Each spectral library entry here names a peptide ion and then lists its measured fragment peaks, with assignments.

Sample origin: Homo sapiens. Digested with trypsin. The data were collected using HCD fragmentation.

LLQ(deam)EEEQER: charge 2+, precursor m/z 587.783
> {110.072, 415}
> {111.836, 224}
> {129.053, 451}
> {143.119, 258}
> {175.119, 329} (y1)
> {199.181, 7040} (a2)
> {203.792, 308}
> {205.509, 258}
> {227.176, 2093} (b2)
> {235.658, 370}
> {241.082, 416}
> {243.133, 373} (LQ(deam) internal)
> {288.831, 327}
> {304.159, 445} (y2)
> {316.709, 366}
> {356.217, 371} (b3)
> {432.222, 662} (y3)
> {435.444, 436}
> {456.852, 499}
> {556.767, 577}
> {561.261, 843} (y4)
> {690.310, 1540} (y5)
> {785.869, 499}
> {819.350, 4270} (y6)
> {930.375, 698} (y7-H2O)
> {931.375, 1426} (y7-NH3)
> {948.395, 9999} (y7)
> {949.412, 2888}
> {950.401, 1556}
> {1061.474, 1916} (y8)
Reliability: 99%

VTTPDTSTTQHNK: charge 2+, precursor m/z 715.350
> {110.773, 481}
> {122.060, 420}
> {129.102, 850} (y1-H2O)
> {173.128, 767} (a2)
> {183.113, 3435} (b2-H2O)
> {185.092, 735} (PD-CO internal)
> {213.087, 894} (PD internal)
> {213.993, 558}
> {232.136, 529}
> {250.117, 475}
> {258.472, 552}
> {260.267, 576}
> {261.155, 1035} (y2)
> {284.160, 4257} (b3-H2O)
> {305.664, 588}
> {314.135, 629} (TPD internal)
> {329.734, 558}
> {425.022, 506}
> {429.949, 581}
> {458.726, 779} (y8++)
> {463.310, 537}
> {516.239, 655} (y9++)
> {555.763, 977} (y10-H2O++)
> {564.768, 9999} (y10++)
> {597.780, 865}
> {601.257, 624}
> {606.287, 2484} (y11-H2O++)
> {615.294, 4004} (b6)
> {627.322, 551} (y5)
> {728.367, 630} (y6)
> {815.402, 2023} (y7)
> {844.663, 522}
> {916.451, 2558} (y8)
> {1031.474, 984} (y9)
> {1110.523, 846} (y10-H2O)
> {1128.529, 7909} (y10)
> {1229.572, 877} (y11)
Reliability: 99%

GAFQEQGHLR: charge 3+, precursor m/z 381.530
> {110.072, 2178} (imm. H)
> {120.081, 9999} (imm. F)
> {129.066, 1147} (b2)
> {129.102, 722}
> {130.086, 284}
> {136.076, 229}
> {147.113, 592}
> {165.103, 1708}
> {175.119, 2964} (y1)
> {187.145, 289}
> {191.118, 550}
> {199.181, 730}
> {209.104, 1296}
> {213.133, 338} (y3++)
> {213.575, 251}
> {229.120, 273}
> {232.062, 429}
> {240.100, 369}
> {241.336, 249}
> {241.644, 276} (y4++)
> {259.109, 422}
> {262.140, 266}
> {276.135, 1496} (b3)
> {288.204, 1891} (y2)
> {294.735, 294}
> {296.669, 436}
> {305.992, 1631}
> {329.196, 461}
> {333.166, 560}
> {333.505, 487}
> {338.845, 457} (y8+++)
> {353.233, 302}
> {355.788, 357}
> {361.192, 2927} (y6-H2O++)
> {364.189, 361}
> {371.241, 765}
> {405.175, 371} (FQE internal)
> {416.708, 378}
> {417.198, 414}
> {417.248, 375}
> {425.216, 2531}
> {425.717, 5737} (y7-NH3++)
> {426.213, 1846}
> {442.278, 384}
> {453.618, 331}
> {458.247, 1618}
> {464.748, 532}
> {465.251, 592}
> {482.285, 2119} (y4)
> {490.246, 641}
> {507.761, 604} (y8++)
> {555.364, 680}
> {610.341, 2387} (y5)
> {626.400, 1218}
> {654.356, 376}
> {657.317, 571}
> {721.371, 576} (y6-H2O)
> {739.388, 3762} (y6)
> {788.434, 387}
> {819.400, 421}
> {850.432, 458}
Reliability: 99%

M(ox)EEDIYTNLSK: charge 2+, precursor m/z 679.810
> {129.101, 1455} (y1-H2O)
> {133.305, 1488}
> {136.075, 3737} (imm. Y)
> {140.960, 1356}
> {147.111, 3134} (y1)
> {151.324, 1402}
> {162.824, 1448}
> {213.086, 3244} (b2-CH4SO)
> {219.536, 1501}
> {223.630, 1708}
> {227.813, 1543}
> {234.146, 6362} (y2)
> {240.354, 1610}
> {249.091, 7543} (a2)
> {251.028, 1490}
> {277.085, 8979} (b2)
> {308.034, 1549}
> {309.935, 1677}
> {325.843, 1660}
> {351.659, 1577}
> {360.314, 1529}
> {387.903, 1664}
> {401.245, 1900}
> {406.130, 4548} (b3)
> {412.222, 1891}
> {441.808, 2303}
> {461.275, 3894} (y4)
> {479.121, 1772}
> {479.279, 1714}
> {487.119, 2435}
> {508.967, 1645}
> {514.547, 1545}
> {521.161, 4338} (b4)
> {523.189, 2292}
> {562.326, 3847} (y5)
> {634.333, 1680}
> {647.211, 2607}
> {725.384, 9999} (y6)
> {726.403, 3205}
> {857.999, 1669}
> {889.445, 1644}
> {895.435, 1864}
> {953.516, 4743}
> {1021.449, 1816}
> {1082.534, 7763} (y9)
> {1083.577, 3457}
> {1115.706, 1861}
> {1129.188, 2539}
> {1221.609, 4895}
> {1327.395, 2079}
Reliability: 99%

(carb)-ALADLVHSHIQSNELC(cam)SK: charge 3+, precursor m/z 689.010
> {101.072, 1673} (imm. Q)
> {102.055, 1887} (imm. E)
> {104.054, 1878}
> {110.072, 3066} (imm. H)
> {115.051, 2597} (b1)
> {120.081, 6747}
> {129.103, 5126} (y1-H2O)
> {130.087, 1942} (y1-NH3)
> {136.076, 3867}
> {147.113, 3359} (y1)
> {155.118, 1305}
> {157.097, 1561}
> {157.134, 4172} (LA-CO internal)
> {169.134, 1277}
> {173.129, 1431}
> {175.119, 1439}
> {183.113, 1808}
> {183.150, 2712}
> {185.129, 3032} (LA internal)
> {185.164, 2063} (LV-CO internal)
> {190.054, 2322}
> {200.140, 9999} (a2)
> {201.124, 1863}
> {211.144, 1792}
> {213.160, 1311} (LV internal)
> {215.140, 1294}
> {228.135, 8588} (b2)
> {234.144, 1826} (y2)
> {271.140, 1424}
> {299.171, 1610} (b3)
> {300.156, 2480} (LAD internal)
> {394.176, 1880} (y3)
> {407.698, 1501}
> {414.199, 1970} (b4)
> {443.195, 1886}
> {514.236, 2068}
> {587.291, 1830}
> {591.325, 1638}
> {613.300, 2085} (y16+++)
> {617.333, 1243}
> {617.755, 1312}
> {626.266, 2756}
> {650.993, 1717} (y17+++)
> {674.673, 1716}
> {675.331, 1379}
> {705.369, 1427}
> {720.337, 4245} (y12++)
> {769.872, 3618} (y13++)
> {776.396, 1443}
> {802.439, 1246}
> {814.384, 2927}
> {826.418, 2658} (y14++)
> {826.907, 1351}
> {837.377, 2668} (y7)
> {847.444, 2971}
> {883.928, 6371} (y15++)
> {910.939, 1426} (y16-NH3++)
> {918.488, 1787}
> {919.451, 9262} (y16++)
> {965.423, 1758} (y8)
> {975.988, 1511} (y17++)
> {986.466, 1525}
> {1215.569, 1554} (y10)
> {1302.614, 1778} (y11)
Reliability: 99%